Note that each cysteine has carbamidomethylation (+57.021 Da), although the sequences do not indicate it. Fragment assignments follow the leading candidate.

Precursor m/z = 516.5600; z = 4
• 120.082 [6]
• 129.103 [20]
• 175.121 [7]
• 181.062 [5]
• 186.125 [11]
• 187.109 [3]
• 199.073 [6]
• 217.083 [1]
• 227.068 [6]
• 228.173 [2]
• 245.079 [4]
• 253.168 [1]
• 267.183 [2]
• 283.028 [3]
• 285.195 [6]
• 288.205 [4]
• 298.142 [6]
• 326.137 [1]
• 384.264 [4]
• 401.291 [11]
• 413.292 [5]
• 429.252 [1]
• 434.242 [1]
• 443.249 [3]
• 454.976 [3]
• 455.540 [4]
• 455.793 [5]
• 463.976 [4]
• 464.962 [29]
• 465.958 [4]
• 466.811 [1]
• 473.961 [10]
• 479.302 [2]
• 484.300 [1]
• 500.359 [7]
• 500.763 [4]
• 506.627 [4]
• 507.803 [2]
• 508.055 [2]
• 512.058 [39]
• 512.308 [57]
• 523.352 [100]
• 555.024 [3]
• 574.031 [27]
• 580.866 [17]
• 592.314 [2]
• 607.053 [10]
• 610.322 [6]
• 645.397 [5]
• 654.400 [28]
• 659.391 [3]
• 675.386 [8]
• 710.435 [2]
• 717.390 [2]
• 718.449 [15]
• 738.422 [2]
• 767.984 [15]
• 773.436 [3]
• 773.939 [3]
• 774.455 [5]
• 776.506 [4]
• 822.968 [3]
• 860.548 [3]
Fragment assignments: y8++ (523.35), parent-NH3++++ (512.31), parent-H2O++++ (512.06), y10++ (654.40), y14+++ (574.03), y9++ (580.87), y11++ (718.45), y12++ (767.98), int GK (186.13), y3 (401.29), y15+++ (607.05), y1 (175.12), y4 (500.36), b6-H2O (610.32), int VGK (285.20), immonium F (120.08), b2-H2O (227.07), y16+++ (645.40), y15++++ isotope (455.79), int GKVK (413.29), b9-H2O++ (500.76), y2 (288.21), b2 (245.08), y6 (776.51), y15++++ (455.54), y3-NH3 (384.26), y13+++ (555.02), b13-H2O++ isotope (773.94), b8-H2O++ (443.25), y14++ (860.55), b14-H2O++ (822.97), b13-H2O++ (773.44), b7-H2O (738.42), int KV (228.17), y11+++ (479.30), a2 (217.08), y16++++ (484.30), y7++ (466.81), b3-H2O (326.14)
Candidate: EDVGKVKFDIRYIVLLR (confident, 99%)
Formula: C96H159N25O25 | Monoisotopic mass: 2062.1939 Da | Mass error: +8.2 ppm | Intensity explained: 77% | Bond coverage: 15 of 16 | From protein: Tubulin--tyrosine ligase-like protein 12 (TTLL12, Q14166) | Organism: Homo sapiens | Observed mass: 2062.211 Da | Order not shown by the fragments: Y12-I13

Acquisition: The origin of the sample is Homo sapiens. The protease here was trypsin. How were the ions fragmented? By HCD.